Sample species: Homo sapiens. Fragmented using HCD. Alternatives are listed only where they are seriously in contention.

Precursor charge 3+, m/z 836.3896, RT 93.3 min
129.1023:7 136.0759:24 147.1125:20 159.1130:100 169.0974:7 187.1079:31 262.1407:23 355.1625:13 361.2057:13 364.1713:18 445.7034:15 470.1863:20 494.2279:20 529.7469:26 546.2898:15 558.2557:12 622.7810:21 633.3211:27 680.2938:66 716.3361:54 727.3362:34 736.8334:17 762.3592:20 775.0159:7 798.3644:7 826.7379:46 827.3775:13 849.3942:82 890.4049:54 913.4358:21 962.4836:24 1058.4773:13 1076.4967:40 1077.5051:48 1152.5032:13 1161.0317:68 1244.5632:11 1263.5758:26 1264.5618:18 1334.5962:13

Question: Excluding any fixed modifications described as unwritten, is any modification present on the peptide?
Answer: Modifications to report: none.

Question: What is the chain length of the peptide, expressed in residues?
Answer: 24 residues long.

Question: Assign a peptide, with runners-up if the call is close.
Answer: SVPGARETDYPAGEDLSESGQVDK (high, 99%)

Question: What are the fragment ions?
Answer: a_2 (159.11), y_8 (849.39), y_22²⁺ (1161.03), y_14²⁺ (716.34), y_10 (1077.51), b_10 (1076.50), b_2 (187.11), y_6 (633.32), b_10-H2O²⁺ (529.75), y_12 (1263.58), y_9 (962.48), immonium Y (136.08), y_2 (262.14), b_9 (913.44), y_1 (147.11), y_7 (762.36), int PAGED (470.19), y_5 (546.29), y_22-NH3²⁺ (1152.50), y_13 (1334.60), y_3 (361.21), b_10-H2O (1058.48), int PAGE (355.16), y_1-H2O (129.10), b_2-H2O (169.10)

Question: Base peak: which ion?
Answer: That peak, m/z 159.1130, is a_2: the first 2 residues (SV), charge 1+, minus CO.

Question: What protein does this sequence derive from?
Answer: C-Jun-amino-terminal kinase-interacting protein 4 (SPAG9, O60271), residues 797 to 820.

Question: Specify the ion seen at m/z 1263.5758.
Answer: The ion at m/z 1263.5758 is y_12, corresponding to the last 12 residues (GEDLSESGQVDK), charge 1+.